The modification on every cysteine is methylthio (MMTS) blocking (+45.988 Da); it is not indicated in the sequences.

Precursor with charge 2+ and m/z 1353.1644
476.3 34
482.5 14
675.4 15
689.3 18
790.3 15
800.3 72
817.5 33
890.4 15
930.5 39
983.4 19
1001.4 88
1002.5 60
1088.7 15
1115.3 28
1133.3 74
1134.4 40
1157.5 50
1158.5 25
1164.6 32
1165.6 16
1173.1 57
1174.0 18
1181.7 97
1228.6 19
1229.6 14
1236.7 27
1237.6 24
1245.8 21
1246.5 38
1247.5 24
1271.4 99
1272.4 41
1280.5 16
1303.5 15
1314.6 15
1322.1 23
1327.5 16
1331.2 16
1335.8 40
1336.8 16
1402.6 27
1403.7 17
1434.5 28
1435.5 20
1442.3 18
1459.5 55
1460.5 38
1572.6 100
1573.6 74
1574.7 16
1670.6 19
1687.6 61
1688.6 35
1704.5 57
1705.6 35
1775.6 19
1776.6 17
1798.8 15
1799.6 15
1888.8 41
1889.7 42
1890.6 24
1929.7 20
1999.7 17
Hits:
#1 SKQPAYTNQDLGMNGVAIQNVDVDK [confident, 99%]
Chemical formula: C114H185N33O41S; Theoretical neutral mass: 2704.3126 Da; Error: +0.6 ppm; Intensity explained: 79%; Backbone bonds with an ion: 17 of 24; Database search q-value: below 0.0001; Observed mass: 2704.314 Da
What each peak is: 476.3 (y4), 675.4 (b6), 689.3 (y6), 817.5 (y7), 890.4 (b8), 930.5 (y8), 983.4 (y9-H2O), 1001.4 (y9), 1002.5 (y9+i), 1115.3 (b10-H2O), 1133.3 (b10), 1134.4 (b10+i), 1157.5 (y11), 1158.5 (y11+i), 1173.1 (b22²⁺), 1181.7 (y22²⁺), 1228.6 (b11-H2O), 1245.8 (y23²⁺), 1246.5 (b11), 1247.5 (b11+i), 1271.4 (y12), 1272.4 (y12+i), 1303.5 (b12), 1402.6 (y13), 1403.7 (y13+i), 1434.5 (b13), 1435.5 (b13+i), 1459.5 (y14), 1460.5 (y14+i), 1572.6 (y15), 1573.6 (y15+i), 1670.6 (y16-NH3), 1687.6 (y16), 1688.6 (y16+i), 1704.5 (b16), 1705.6 (b16+i), 1775.6 (b17), 1776.6 (b17+i), 1798.8 (y17-NH3), 1799.6 (y17-NH3+i), 1888.8 (b18), 1889.7 (b18+i), 1929.7 (y18), 1999.7 (b19-NH3)

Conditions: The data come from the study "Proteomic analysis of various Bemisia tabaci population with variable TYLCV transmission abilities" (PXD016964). The specimen is from Bemisia tabaci. Experimental condition: material: whole adult insects; medium: cotton seedlings. The proteins had been digested by trypsin. Instrument of acquisition: LTQ Orbitrap Velos. Fragment masses are of low resolution, good to about 0.5 m/z.